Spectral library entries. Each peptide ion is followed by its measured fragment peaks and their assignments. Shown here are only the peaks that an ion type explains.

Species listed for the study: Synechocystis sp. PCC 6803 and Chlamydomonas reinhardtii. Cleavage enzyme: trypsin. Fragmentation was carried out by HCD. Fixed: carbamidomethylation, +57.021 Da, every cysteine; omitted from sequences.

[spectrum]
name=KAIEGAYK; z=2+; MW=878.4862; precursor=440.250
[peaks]
129.102 = 100 y1-18
130.086 = 20 y1-17
136.075 = 20 imm Y
147.113 = 29 y1
310.175 = 14 y2
567.275 = 13 y5
680.360 = 26 y6
751.399 = 42 y7
Confidence: 99%

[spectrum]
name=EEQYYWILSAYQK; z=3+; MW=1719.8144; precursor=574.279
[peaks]
129.102 = 22 y1-18
131.081 = 54 SA-28 internal
136.075 = 93 imm Y
159.076 = 42 SA internal
159.091 = 100 imm W
258.144 = 36 y2-17
275.170 = 21 y2
292.129 = 23 QY internal
369.139 = 74 b3-18
387.150 = 30 b3
438.235 = 38 y3
509.269 = 26 y4
532.201 = 22 b4-18
550.211 = 20 b4
596.304 = 97 y5
709.385 = 86 y6
713.282 = 18 b5
822.471 = 27 y7
899.355 = 23 b6
Confidence: 99%

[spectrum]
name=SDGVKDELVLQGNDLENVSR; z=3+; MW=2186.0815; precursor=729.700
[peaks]
175.119 = 9 y1
203.066 = 5 b2
242.150 = 19 LQ internal
260.088 = 7 b3
262.151 = 26 y2
331.161 = 5 a4
358.159 = 5 DEL internal
359.156 = 7 b4
475.261 = 26 y4
487.251 = 10 b5
557.267 = 14 y10-18^2+
604.305 = 42 y5
717.386 = 38 y6
731.321 = 22 b7
816.406 = 8 a8
826.395 = 6 b8-18
832.413 = 26 y7
844.402 = 67 b8
915.477 = 6 a9
925.462 = 9 b9-18
943.469 = 70 b9
946.459 = 24 y8
986.450 = 19 y9-17
1003.477 = 100 y9
1056.554 = 15 b10
1113.532 = 6 y10-18
1114.514 = 29 y10-17
1131.536 = 30 y10
1227.601 = 6 y11-17
1244.621 = 14 y11
Confidence: 99%